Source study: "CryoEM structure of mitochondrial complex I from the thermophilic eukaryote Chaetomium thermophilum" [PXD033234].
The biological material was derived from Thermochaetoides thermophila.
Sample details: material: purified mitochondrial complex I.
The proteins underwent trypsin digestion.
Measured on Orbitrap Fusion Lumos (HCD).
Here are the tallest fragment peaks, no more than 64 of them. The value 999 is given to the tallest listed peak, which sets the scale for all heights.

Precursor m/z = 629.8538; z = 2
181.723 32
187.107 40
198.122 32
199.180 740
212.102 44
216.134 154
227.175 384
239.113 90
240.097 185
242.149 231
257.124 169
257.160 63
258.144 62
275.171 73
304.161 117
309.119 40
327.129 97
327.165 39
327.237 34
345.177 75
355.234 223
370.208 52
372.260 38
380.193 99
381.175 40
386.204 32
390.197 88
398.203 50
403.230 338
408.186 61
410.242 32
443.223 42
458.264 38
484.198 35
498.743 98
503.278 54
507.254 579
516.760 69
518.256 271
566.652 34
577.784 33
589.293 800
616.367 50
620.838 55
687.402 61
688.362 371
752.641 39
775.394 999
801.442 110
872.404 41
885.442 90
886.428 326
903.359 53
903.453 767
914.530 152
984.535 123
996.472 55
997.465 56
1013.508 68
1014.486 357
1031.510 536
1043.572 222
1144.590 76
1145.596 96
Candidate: SKEINALLDQK
How sure: high
Elemental formula: C54H95N15O19 | Monoisotopic mass: 1257.6929 Da | Precursor error: +0.1 ppm | Intensity explained: 13% | Cleavages seen: 8 of 10 | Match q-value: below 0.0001 | Source protein: NADPH--cytochrome P450 reductase (cprA, G0S5R5) | Precursor neutral mass: 1257.693 Da | Order not shown by the fragments: S1-K2, Q10-K11
Labelled peaks:
181.723 32 ?
187.107 40 ?
198.122 32 b2-H2O
199.180 740 ?
212.102 44 ?
216.134 154 b2
227.175 384 ?
239.113 90 ?
240.097 185 ?
242.149 231 ?
257.124 169 ?
257.160 63 y2-H2O
258.144 62 y2-NH3
275.171 73 y2
304.161 117 ?
309.119 40 ?
327.129 97 ?
327.165 39 b3-H2O
327.237 34 ?
345.177 75 b3
355.234 223 ?
370.208 52 ?
372.260 38 ?
380.193 99 ?
381.175 40 ?
386.204 32 ?
390.197 88 y3
398.203 50 ?
403.230 338 ?
408.186 61 ?
410.242 32 ?
443.223 42 ?
458.264 38 b4
484.198 35 ?
498.743 98 ?
503.278 54 y4
507.254 579 ?
516.760 69 ?
518.256 271 ?
566.652 34 ?
577.784 33 ?
589.293 800 ?
616.367 50 y5
620.838 55 ?
687.402 61 y6
688.362 371 ?
752.641 39 ?
775.394 999 ?
801.442 110 y7
872.404 41 ?
885.442 90 ?
886.428 326 ?
903.359 53 ?
903.453 767 ?
914.530 152 y8
984.535 123 b9
996.472 55 ?
997.465 56 ?
1013.508 68 ?
1014.486 357 ?
1031.510 536 ?
1043.572 222 y9
1144.590 76 ?
1145.596 96 ?